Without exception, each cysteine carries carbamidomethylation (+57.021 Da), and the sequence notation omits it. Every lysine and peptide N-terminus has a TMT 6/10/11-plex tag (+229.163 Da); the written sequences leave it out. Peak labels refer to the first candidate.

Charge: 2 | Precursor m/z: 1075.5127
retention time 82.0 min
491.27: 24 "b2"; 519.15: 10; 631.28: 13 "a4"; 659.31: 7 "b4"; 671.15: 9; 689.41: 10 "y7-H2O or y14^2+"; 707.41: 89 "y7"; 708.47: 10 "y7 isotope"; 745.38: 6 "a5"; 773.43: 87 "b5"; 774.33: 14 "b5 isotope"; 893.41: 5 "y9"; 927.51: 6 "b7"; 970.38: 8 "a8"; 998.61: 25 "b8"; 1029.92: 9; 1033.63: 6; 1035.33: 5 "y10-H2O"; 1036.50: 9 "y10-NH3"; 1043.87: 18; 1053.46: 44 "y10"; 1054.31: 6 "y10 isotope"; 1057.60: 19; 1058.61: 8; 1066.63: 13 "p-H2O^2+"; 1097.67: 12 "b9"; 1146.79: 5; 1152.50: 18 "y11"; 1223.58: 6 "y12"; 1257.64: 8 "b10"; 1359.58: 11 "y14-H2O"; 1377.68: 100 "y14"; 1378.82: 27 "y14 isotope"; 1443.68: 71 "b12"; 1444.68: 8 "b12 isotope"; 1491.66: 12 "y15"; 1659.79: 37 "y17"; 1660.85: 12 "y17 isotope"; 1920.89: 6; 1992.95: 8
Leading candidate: TCPANPGAVCADSTSGLSR (confidence 99%)
Formula: C83[13C]4H145N26[15N]O32S2
Precursor error: +0.6 ppm
Protein: Solute carrier organic anion transporter family member 4A1 (SLCO4A1, Q96BD0)
Observed mass: 2149.011 Da

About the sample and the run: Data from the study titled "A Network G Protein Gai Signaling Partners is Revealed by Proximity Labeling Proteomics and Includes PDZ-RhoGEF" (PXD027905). Origin (species): Homo sapiens. The digesting enzyme was trypsin. MS2 spectra: CID, acquired on Orbitrap Fusion. Expect fragment mass errors of up to 0.5 m/z.